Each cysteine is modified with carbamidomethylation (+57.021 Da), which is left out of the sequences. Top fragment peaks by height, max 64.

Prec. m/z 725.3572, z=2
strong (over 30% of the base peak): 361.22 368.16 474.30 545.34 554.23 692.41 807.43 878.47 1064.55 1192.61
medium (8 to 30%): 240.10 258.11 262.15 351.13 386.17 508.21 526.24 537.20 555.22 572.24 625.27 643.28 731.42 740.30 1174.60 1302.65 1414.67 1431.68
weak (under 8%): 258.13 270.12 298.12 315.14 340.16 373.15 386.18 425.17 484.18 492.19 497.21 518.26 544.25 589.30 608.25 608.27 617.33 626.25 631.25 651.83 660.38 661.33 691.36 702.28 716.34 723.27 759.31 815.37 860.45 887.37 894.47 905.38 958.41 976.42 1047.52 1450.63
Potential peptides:
* EQQWADFAIVSR (confidence 0.99)
Modified residues: none | Molecular formula: C65H96N18O20 | Theoretical neutral mass: 1448.7048 Da | Backbone bonds with an ion: 9 of 11 | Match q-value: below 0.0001 | Protein match: Ribonuclease R (rnr, B2UQL2) | Location: 718-729 | Species: Akkermansia muciniphila | Observed mass: 1448.700 Da | Order not shown by the fragments: E1-Q2, S11-R12
Annotation: 240.10: b2-H2O, 258.11: b2, 262.15: y2, 315.14: QW internal, 361.22: y3, 368.16: b3-H2O, 373.15: WAD internal, 386.17: b3, 474.30: y4, 544.25: a4, 545.34: y5, 554.23: b4-H2O, 555.22: b4-NH3, 572.24: b4, 625.27: b5-H2O, 626.25: b5-NH3, 643.28: b5, 651.83: y11-H2O^2, 692.41: y6, 740.30: b6-H2O, 807.43: y7, 860.45: y8-H2O, 878.47: y8, 887.37: b7-H2O, 905.38: b7, 958.41: b8-H2O, 976.42: b8, 1047.52: y9-NH3, 1064.55: y9, 1174.60: y10-H2O, 1192.61: y10, 1302.65: y11-H2O

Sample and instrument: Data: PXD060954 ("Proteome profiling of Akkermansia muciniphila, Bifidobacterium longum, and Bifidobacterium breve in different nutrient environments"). The sample derives from Akkermansia muciniphila ATCC BAA-835. Sample details: strain: ATCC BAA-835; treatment: monoculture; medium: BHI base medium; material: cell pellet; time: 24 h. Cleaved with trypsin. These spectra were measured on timsTOF Pro.